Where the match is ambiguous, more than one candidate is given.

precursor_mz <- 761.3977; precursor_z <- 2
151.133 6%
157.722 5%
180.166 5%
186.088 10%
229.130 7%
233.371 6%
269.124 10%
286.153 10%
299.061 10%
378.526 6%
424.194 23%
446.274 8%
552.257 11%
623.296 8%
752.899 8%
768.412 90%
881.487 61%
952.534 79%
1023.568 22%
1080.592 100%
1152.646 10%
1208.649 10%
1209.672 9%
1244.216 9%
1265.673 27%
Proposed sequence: GAGAGGAGAALGGAHTLGR [0.99]
Formula: C62H104N24O21
Mass error: +0.0 ppm
Matched intensity: 71%
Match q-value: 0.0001
From protein: Protein tweety homolog (LOC113494750, A0A7E5VL22)
Protein positions: 512-530
Protein's organism: Trichoplusia ni
Neutral mass: 1520.781 Da
Residues whose order the peaks leave open: G1-G3, G6-A7, A10-L11, G12-H15, T16-R19
Peak assignments:
y12: 1080.592
y8: 768.412
y10: 952.534
y15: 1265.673
b7-H2O: 424.194
y11: 1023.568
b9-H2O: 552.257
y14: 1208.649
b3: 186.088
b10-H2O: 623.296
y4: 446.274

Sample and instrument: Organisms in this study: Spodoptera frugiperda and Trichoplusia ni. Conditions of this sample: strain: High Five; material: cells; extract: tryptic peptides, high pH reversed-phase prefractionated; method: MaxQuant Andromeda peak list, HCD FTMS. Peptides were produced with trypsin as the protease. Fragment m/z values are singly charged equivalents where a charge could be assigned, and as recorded otherwise.